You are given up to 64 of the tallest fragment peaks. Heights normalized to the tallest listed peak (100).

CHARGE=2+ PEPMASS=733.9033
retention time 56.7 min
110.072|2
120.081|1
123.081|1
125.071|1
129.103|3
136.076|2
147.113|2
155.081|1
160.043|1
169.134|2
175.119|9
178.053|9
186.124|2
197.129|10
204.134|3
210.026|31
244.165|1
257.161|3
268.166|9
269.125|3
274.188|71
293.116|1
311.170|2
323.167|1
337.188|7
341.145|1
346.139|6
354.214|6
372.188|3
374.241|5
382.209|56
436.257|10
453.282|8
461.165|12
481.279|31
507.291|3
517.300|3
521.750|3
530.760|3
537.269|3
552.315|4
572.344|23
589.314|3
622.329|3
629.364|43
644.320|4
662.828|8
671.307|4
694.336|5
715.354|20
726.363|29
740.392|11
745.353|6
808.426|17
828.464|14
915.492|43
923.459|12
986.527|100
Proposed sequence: [Delta:H(2)C(2)]-LGANVASAQGPTGLGK
Certainty: 90%
Alternative assignments: none found
Share of listed intensity explained: 56%
Bond coverage: 11 of 15
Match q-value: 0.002
From protein: Photosystem II CP43 reaction center protein (psbC, P10898)
Location: 312-327
Organism: Chlamydomonas reinhardtii
Order not shown by the fragments: L1-G2, A8-Q9, P11-T12, G13-L14
Fragment ions: 986.53 [y11] | 382.21 [b4] | 629.36 [y7] | 915.49 [y10] | 481.28 [b5] | 572.34 [y6] | 828.46 [y9] | 740.39 [y8-NH3] | 197.13 [b2] | 268.17 [b3] | 453.28 [a5] | 354.21 [a4] | 374.24 [y4] | 552.32 [b6] | 622.33 [b7-NH3] | 204.13 [y2] | 372.19 [internal NVAS] | 129.10 [y1-H2O] | 169.13 [a2] | 147.11 [y1] | 186.12 [y2-H2O] | 155.08 [internal GP]

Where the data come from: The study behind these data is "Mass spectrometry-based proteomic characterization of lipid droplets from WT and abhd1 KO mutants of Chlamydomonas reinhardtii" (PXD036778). Organism(s): Chlamydomonas reinhardtii. Sample conditions: material: isolated lipid droplets; treatment: nitrogen starvation; genotype: wild type. enzyme=trypsin. The measurements were made on Q Exactive HF.